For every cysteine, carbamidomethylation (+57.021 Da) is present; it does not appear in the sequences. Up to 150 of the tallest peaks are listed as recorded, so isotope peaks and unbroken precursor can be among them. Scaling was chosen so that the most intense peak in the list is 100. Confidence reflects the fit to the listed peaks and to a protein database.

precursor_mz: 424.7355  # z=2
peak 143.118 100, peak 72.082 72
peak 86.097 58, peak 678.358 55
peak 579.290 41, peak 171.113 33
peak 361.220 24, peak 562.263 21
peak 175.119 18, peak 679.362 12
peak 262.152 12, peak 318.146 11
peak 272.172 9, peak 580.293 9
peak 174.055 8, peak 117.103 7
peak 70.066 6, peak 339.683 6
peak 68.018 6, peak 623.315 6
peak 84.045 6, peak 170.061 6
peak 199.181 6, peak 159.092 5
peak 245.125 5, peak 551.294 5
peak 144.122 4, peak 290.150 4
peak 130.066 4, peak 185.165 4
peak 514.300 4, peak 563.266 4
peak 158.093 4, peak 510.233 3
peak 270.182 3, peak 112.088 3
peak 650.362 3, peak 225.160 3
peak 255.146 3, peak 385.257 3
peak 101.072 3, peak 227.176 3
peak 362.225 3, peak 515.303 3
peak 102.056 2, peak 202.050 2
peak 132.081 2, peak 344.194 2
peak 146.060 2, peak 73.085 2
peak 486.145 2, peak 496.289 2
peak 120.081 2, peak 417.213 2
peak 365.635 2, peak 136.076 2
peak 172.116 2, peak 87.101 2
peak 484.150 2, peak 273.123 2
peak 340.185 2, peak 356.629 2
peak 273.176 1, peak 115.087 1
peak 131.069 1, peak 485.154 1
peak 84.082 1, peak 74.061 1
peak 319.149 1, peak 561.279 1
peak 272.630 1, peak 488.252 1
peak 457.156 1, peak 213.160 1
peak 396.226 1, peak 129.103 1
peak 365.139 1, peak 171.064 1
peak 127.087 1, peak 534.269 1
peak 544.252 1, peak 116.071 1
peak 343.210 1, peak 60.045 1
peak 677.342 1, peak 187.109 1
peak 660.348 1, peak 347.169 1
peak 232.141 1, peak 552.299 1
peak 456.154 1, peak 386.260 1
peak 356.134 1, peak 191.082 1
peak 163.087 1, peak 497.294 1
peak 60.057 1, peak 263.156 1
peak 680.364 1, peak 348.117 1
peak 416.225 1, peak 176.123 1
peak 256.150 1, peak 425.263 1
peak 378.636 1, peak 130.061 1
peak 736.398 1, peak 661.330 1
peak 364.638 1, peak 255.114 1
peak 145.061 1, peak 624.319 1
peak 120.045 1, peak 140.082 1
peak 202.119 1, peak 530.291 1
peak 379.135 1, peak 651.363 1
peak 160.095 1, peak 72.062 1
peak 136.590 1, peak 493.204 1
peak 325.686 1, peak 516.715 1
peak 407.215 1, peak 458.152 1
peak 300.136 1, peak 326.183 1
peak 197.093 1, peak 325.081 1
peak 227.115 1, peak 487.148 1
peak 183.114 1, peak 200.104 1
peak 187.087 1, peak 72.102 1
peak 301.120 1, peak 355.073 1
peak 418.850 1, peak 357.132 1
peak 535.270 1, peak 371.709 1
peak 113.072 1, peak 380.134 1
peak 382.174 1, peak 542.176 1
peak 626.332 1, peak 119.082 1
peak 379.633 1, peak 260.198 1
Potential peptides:
* GLVW[+31.9898]VSR (confidence 0.90)
Precursor error: +1.5 ppm
Share of listed intensity explained: 75%
Species: Homo sapiens
Ion assignments: 60.045 imm. S, 72.082 imm. V, 73.085 imm. V isotope, 86.097 imm. L/I, 87.101 imm. L/I isotope, 112.088 imm. R-NH3, 143.118 a2, 144.122 a2 isotope, 158.093 y1-NH3, 159.092 imm. W, 160.095 imm. W isotope, 171.113 b2, 172.116 b2 isotope, 175.119 y1, 176.123 y1 isotope, 185.165 internal LV-CO, 187.109 internal VS, 213.160 internal LV, 245.125 y2-NH3, 262.152 y2, 263.156 y2 isotope, 270.182 b3, 290.150 y4 2+, 318.146 internal VW[+31.9898], 319.149 internal VW[+31.9898] isotope, 339.683 y5 2+, 340.185 y5 2+ isotope, 343.210 y3-H2O, 344.194 y3-NH3, 361.220 y3, 362.225 y3 isotope, 396.226 y6 2+, 416.225 precursor-NH3 2+, 417.213 internal VW[+31.9898]V, 488.252 b4, 561.279 y4-H2O, 562.263 y4-NH3, 563.266 y4-NH3 isotope, 579.290 y4, 580.293 y4 isotope, 660.348 y5-H2O, 661.330 y5-NH3, 678.358 y5, 679.362 y5 isotope, 680.364 y5 2nd isotope

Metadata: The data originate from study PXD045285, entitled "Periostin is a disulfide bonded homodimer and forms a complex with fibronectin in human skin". The sample under study is from Homo sapiens. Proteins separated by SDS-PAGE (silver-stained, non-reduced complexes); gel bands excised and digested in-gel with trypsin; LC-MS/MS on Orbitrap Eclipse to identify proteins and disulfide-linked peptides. Sample details: material: skin; fraction: lower gel band. The digest was prepared with trypsin. Instrument: Orbitrap Eclipse, HCD.